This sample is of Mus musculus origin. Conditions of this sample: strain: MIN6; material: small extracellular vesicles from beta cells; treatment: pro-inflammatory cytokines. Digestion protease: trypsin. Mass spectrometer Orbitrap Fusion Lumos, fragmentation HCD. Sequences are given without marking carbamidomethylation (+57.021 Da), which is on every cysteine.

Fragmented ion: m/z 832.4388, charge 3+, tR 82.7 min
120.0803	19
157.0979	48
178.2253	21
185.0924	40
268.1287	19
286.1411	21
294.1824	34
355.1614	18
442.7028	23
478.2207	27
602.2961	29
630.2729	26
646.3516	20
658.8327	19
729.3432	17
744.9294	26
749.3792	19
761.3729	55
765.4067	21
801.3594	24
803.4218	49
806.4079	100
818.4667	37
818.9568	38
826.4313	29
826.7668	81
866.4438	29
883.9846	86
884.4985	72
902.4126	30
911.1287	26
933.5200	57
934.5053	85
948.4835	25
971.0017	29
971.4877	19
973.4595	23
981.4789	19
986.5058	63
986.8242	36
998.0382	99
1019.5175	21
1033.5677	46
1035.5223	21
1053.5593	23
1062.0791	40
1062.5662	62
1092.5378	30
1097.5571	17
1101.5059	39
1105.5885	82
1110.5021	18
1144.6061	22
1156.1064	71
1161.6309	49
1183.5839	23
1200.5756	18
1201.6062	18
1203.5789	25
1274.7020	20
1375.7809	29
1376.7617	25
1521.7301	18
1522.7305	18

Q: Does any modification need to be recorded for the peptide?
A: None to report.

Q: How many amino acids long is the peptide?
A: 22 residues in total.

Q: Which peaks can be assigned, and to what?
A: 294.1824: y2; 749.3792: y6; 806.4079: y7; 934.5053: y8; 1033.5677: y9; 1161.6309: y10; 1274.7020: y11; 1375.7809: y12; 744.9294: y13++; 818.4667: y14++; 883.9846: y15++; 933.5200: y16++; 998.0382: y17++; 1062.0791: y18++; 1105.5885: y19++; 1156.1064: y20++; 803.4218: y21+++; 185.0924: b2; 286.1411: b3; 630.2729: b6; 729.3432: b7; 1144.6061: y10-NH3; 1053.5593: y18-NH3++; 268.1287: b3-H2O; 355.1614: b4-H2O; 1203.5789: b11-H2O; 157.0979: a2; 826.4313: parent-H2O+++; 826.7668: parent-NH3+++; 120.0803: imm(F)

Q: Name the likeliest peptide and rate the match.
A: SPTSQEVMFLTIQVKGPTQEFK
Match probability: 99%